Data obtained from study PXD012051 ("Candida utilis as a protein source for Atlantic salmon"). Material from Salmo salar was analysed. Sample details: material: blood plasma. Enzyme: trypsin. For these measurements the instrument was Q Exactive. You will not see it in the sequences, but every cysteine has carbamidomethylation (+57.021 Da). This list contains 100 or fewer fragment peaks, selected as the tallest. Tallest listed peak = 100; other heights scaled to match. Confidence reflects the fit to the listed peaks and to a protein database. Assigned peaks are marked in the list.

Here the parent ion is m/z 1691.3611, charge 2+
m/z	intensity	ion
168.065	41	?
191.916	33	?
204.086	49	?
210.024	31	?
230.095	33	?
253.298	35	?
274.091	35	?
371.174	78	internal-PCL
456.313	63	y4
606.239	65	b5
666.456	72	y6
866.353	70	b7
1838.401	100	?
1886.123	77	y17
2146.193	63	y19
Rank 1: VEDFDPYPCLPYPPIIEEELEVAPLPVLK
Posterior probability: 60%
Precursor neutral mass: 3380.708 Da